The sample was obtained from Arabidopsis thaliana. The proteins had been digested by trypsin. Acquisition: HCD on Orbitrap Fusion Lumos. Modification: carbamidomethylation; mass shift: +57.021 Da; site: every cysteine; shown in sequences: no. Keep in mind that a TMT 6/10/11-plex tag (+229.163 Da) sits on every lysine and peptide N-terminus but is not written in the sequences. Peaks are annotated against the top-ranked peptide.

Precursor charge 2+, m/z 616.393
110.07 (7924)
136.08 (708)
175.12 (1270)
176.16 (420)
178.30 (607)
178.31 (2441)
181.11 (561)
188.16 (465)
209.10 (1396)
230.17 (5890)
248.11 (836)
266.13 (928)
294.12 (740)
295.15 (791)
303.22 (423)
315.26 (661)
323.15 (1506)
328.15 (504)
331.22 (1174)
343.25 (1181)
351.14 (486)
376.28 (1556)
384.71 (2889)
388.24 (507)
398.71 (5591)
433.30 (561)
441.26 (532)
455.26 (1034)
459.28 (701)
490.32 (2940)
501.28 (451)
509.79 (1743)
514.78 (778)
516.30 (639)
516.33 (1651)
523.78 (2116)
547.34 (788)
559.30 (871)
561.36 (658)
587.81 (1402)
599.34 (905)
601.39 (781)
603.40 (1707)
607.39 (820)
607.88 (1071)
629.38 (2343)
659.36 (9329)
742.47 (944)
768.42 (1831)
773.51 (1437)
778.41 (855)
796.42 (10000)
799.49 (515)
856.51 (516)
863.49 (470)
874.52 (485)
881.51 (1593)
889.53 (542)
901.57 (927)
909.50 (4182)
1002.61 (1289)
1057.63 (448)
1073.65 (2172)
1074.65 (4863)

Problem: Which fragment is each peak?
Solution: 376.28 = y1 +K, 433.30 = y2 +G, 490.32 = y3 +G, 603.40 = y4 +I, 773.51 = y6 +GL, 901.57 = y7 +Q, 331.22 = b1 +T, 459.28 = b2 +Q, 516.30 = b3 +G, 629.38 = b4 +L, 742.47 = b5 +I, 799.49 = b6 +G, 856.51 = b7 +G, 303.22 = a1, 601.39 = a4, 607.39 = parent-H2O²⁺, 607.88 = parent-NH3²⁺, 230.17 = tag ion

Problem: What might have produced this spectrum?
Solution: TQGLIGGK (prob. 99%)